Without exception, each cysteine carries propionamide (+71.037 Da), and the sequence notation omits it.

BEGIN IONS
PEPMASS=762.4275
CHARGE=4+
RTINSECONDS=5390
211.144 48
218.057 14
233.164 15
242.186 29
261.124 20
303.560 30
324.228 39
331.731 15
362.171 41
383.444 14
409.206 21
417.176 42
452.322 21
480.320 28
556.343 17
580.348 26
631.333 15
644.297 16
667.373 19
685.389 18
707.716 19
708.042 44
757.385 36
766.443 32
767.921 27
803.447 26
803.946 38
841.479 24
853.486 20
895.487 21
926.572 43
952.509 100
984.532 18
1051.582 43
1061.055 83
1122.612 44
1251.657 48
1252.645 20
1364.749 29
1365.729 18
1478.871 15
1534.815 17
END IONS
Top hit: IKPLLPYTPGFDVAGIIEAVGESVSAFKK
Estimated probability: 0.99
Not ruled out: nothing close
Formula: C144H228N32O40; Monoisotopic mass: 3045.6791 Da; Error: +0.6 ppm; Share of listed intensity explained: 68%; Bond coverage: 14 of 28; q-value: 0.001; Protein's organism: Bos taurus; Observed mass: 3045.681 Da
Annotation: int(PL) = 211.144 | b2 = 242.186 | int(PY) = 261.124 | int(PLL) = 324.228 | b6(2+) = 331.731 | int(PYT) = 362.171 | int(PGFD) = 417.176 | b4 = 452.322 | y5 = 580.348 | int(PLLPYT) = 685.389 | y21(3+) = 707.716 | y7 = 766.443 | y15(2+) = 767.921 | y16(2+) = 803.447 | y16(2+) 13C = 803.946 | y8 = 895.487 | b8 = 926.572 | y9 = 952.509 | y10 = 1051.582 | y21(2+) = 1061.055 | y11 = 1122.612 | y12 = 1251.657 | y13 = 1364.749

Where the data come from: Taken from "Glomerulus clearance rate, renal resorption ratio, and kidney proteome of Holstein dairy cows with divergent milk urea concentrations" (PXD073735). The analysed material came from Bos taurus. Proteolytic enzyme: trypsin. Note that the instrument was Q Exactive HF.